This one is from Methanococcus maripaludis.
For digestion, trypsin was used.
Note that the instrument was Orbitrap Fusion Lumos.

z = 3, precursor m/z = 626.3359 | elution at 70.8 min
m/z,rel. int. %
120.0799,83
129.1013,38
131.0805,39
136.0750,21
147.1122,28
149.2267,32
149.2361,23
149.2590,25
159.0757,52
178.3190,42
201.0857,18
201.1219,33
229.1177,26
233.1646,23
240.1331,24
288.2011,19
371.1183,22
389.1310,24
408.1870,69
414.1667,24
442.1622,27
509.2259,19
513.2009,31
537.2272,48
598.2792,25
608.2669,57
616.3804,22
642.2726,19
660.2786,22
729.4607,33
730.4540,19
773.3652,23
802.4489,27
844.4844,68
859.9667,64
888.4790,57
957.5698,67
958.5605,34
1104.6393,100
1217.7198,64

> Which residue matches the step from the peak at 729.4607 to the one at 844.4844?
The gap amounts to 115.0237; the matching residue is aspartate (D) at residue mass 115.0269.

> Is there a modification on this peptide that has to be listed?
Yes, deamidation on N3.

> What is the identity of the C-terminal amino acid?
Lysine, written K.

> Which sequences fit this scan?
TGN[+0.9840]GTDILFLDINNIKK, near certain, 98%

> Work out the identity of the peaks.
- 1104.6393: y9
- 120.0799: Imm-F
- 844.4844: y7
- 957.5698: y8
- 859.9667: y15²⁺
- 1217.7198: y10
- 888.4790: y16²⁺
- 159.0757: b2
- 131.0805: a2
- 129.1013: y1-H2O
- 729.4607: y6
- 201.1219: int(DI-CO)
- 147.1122: y1
- 802.4489: y14²⁺
- 229.1177: int(DI)
- 389.1310: int(N[+0.9840]GTD)
- 773.3652: b8
- 616.3804: y5
- 660.2786: b7
- 642.2726: b7-H2O

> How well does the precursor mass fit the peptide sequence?
The m/z calculates to 626.3387, so the error is -4.4 ppm.